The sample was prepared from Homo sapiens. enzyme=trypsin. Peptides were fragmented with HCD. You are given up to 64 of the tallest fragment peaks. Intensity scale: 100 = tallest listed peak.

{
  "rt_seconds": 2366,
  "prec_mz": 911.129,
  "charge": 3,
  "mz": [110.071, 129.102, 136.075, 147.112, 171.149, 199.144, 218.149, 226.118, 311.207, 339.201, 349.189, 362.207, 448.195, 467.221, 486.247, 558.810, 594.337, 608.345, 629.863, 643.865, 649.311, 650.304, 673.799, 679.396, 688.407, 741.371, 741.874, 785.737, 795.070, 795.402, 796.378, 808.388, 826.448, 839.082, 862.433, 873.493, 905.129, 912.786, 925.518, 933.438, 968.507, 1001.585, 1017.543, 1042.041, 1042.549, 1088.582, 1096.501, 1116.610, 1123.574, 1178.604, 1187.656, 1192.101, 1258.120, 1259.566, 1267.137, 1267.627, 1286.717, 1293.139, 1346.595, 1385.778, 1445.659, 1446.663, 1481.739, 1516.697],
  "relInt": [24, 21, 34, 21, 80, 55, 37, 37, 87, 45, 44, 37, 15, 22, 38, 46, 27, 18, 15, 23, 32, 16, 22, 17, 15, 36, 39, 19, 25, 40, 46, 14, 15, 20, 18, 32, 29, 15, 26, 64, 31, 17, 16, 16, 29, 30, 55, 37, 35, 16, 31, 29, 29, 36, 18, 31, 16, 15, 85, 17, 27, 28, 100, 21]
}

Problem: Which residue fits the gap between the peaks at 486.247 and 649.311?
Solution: Gap 163.064: tyrosine (Y), residue mass 163.063.

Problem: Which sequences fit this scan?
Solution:
1) VVYVARNAKDVAVSYYHFYHMAK (high, 99%)

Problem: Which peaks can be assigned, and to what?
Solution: 110.071 (imm H), 129.102 (y1-H2O), 136.075 (imm Y), 147.112 (y1), 171.149 (a2), 199.144 (b2), 218.149 (y2), 349.189 (y3), 362.207 (b3), 448.195 (int(YHF)), 467.221 (y7 2+), 486.247 (y4), 558.810 (b10 2+), 608.345 (b11 2+), 643.865 (b12 2+), 649.311 (y5), 673.799 (y10 2+), 688.407 (b6), 796.378 (y6), 808.388 (y13 2+), 873.493 (b8), 905.129 (p-H2O 3+), 933.438 (y7), 968.507 (b17 2+), 1001.585 (b9), 1042.041 (b18 2+), 1042.549 (b18 2+ M+1), 1096.501 (y8), 1116.610 (b10), 1123.574 (b19 2+), 1192.101 (b20 2+), 1258.120 (y21-H2O 2+), 1259.566 (y9), 1286.717 (b12), 1293.139 (b22 2+), 1346.595 (y10), 1385.778 (b13), 1445.659 (y11), 1446.663 (y11 M+1), 1516.697 (y12)

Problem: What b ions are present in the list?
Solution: b2, b3, b6, b8, b9, b10, b11, b12, b13, b17, b18, b19, b20 and b22.